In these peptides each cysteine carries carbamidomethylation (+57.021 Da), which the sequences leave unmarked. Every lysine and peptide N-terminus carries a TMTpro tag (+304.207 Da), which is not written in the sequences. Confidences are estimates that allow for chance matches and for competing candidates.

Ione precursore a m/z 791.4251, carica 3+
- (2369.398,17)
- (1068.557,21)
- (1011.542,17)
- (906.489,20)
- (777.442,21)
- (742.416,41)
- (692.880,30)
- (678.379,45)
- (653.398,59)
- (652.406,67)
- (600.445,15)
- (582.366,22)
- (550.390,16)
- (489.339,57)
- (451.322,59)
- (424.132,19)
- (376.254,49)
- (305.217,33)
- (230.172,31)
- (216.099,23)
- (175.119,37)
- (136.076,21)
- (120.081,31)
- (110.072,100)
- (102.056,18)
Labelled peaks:
110.072 → immonium H
652.406 → b3
653.398 → y3
451.322 → y1
489.339 → b2
376.254 → b1
305.217 → whole tag
120.081 → immonium F
582.366 → y2
1068.557 → b7
136.076 → immonium Y
102.056 → immonium E
1011.542 → b6
Sequence: AIYPFDGHNEGTLAMK
Certainty: 0.99
Mods: only the fixed ones; Molecular formula: C95[13C]14H168N22[15N]4O30S; Calculated monoisotopic mass: 2371.2491 Da; Mass error: +1.8 ppm; Bonds covered: 8 of 15; Stretches of unproven order: P4-D6, H8-L13

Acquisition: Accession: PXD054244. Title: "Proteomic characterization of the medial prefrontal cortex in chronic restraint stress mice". Organism of origin: Mus musculus. Experimental condition: material: medial prefrontal cortex. The digestion used trypsin. The measurements were made on Orbitrap Fusion Lumos.